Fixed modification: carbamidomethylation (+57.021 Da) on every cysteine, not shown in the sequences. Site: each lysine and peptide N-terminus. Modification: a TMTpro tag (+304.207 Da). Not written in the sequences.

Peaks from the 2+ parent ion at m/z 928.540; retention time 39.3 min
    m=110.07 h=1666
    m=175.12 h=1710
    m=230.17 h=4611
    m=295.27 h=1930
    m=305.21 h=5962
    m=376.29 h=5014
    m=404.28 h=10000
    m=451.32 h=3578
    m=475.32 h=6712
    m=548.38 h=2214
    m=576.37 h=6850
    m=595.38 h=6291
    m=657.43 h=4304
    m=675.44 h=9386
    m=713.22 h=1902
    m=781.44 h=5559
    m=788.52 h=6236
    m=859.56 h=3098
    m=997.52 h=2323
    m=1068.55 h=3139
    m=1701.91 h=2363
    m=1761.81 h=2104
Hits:
1. VATVLATDADSGK | 0.99
Mods: only the fixed ones
Calculated monoisotopic mass: 1855.0548 Da
Explained intensity: 83%
Bonds covered: 9 of 12
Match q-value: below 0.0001
Source protein: Protocadherin 7 (Pcdh7, A0A0A6YY83)
Residues: 554-566
Organism: Mus musculus
Observed mass: 1855.065 Da
Labelled peaks: 404.28: b1, 675.44: b4, 576.37: b3, 475.32: b2, 595.38: y3, 788.52: b5, 305.21: tag ion, 781.44: y5, 376.29: a1, 657.43: b4-H2O, 451.32: y1, 1068.55: y8, 859.56: b6, 997.52: y7, 548.38: a3

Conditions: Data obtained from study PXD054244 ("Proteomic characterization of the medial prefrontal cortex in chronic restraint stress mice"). In terms of species, the sample is from Mus musculus. Conditions of this sample: material: medial prefrontal cortex. Protease for the digest: trypsin. Spectra were acquired on Orbitrap Fusion Lumos.